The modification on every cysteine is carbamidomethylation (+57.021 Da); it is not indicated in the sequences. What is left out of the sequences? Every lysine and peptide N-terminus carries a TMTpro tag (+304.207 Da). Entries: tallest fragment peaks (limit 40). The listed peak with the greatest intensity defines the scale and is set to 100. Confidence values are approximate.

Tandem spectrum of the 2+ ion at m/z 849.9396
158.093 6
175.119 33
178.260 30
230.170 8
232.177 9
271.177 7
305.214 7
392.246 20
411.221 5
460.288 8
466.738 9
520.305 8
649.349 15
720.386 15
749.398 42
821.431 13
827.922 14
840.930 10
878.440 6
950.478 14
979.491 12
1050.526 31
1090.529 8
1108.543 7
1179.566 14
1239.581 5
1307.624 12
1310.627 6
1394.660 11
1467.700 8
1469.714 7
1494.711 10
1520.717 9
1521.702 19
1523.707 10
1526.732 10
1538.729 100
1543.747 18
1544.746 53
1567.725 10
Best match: SQEATEGTMATLR (almost certain, 99%)
Formula: C63[13C]7H120N18[15N]2O26S; Calculated monoisotopic mass: 1697.8579 Da; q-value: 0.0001; Protein match: Obscurin (Obscn, A2AAJ9)
Labelled peaks:
ion	m/z
y7	749.40
y1	175.12
y10	1050.53
b1	392.25
b3	649.35
b4	720.39
y11	1179.57
b6	950.48
b5	821.43
y12	1307.62
y9	979.49
parent-H2O 2+	840.93
b2	520.31
b8-H2O	1090.53
y4	460.29
cleaved tag	305.21
b8	1108.54
y2-NH3	271.18
y8	878.44
y1-NH3	158.09
b10	1310.63
b9	1239.58

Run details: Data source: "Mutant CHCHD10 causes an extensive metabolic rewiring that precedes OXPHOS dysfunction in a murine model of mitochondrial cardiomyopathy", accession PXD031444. The specimen is from Mus musculus. The peptides result from digestion with trypsin. Mass spectrometer: Orbitrap Fusion Lumos. Fragmentation method: HCD.